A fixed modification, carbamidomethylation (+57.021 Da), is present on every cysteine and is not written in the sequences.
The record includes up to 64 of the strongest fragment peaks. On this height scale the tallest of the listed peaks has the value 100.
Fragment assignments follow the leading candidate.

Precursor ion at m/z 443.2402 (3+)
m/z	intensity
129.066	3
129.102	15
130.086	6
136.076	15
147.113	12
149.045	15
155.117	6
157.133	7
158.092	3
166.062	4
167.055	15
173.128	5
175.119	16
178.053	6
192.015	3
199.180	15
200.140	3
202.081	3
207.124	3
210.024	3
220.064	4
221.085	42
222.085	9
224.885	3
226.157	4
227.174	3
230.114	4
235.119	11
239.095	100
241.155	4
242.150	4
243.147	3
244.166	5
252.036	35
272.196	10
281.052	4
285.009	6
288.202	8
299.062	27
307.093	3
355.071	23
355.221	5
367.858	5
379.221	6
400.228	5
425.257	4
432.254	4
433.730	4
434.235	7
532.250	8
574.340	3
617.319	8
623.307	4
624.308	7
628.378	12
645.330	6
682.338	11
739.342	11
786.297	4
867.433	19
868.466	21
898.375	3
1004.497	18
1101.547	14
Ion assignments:
* 175.119 = y1 +R
* 624.308 = y5
* 739.342 = y6 +D
* 867.433 = y7 +K
* 1004.497 = y8 +H
* 1101.547 = y9 +P
* 227.174 = b2 +LI
* 434.235 = b7++
* 158.092 = y1-NH3
* 199.180 = a2
* 136.076 = imm Y
Leading candidate: LIPHKDYTANR
Certainty: firm
Mods: none
Calculated monoisotopic mass: 1326.7044 Da
Share of listed intensity explained: 19%
Bonds covered: 7 of 10
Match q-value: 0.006
Protein: Mini-chromosome maintenance complex-binding protein (Mcmbp, Q8R3C0)
Location: 432-442
Taxon: Mus musculus
Stretches of unproven order: T8-N10

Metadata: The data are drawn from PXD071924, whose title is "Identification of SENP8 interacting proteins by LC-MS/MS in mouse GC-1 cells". Sample organism: Mus musculus. Sample conditions: strain: GC-1 spermatogonial cell line; material: cell lysate; genotype: Flag-SENP8 overexpression; extract: anti-Flag immunoprecipitation, in-gel digest. The digest was prepared with trypsin. For these measurements the instrument was Orbitrap Fusion Lumos. These are deconvoluted peaks, so an ion of higher charge, the precursor included, can appear at its 1+ m/z.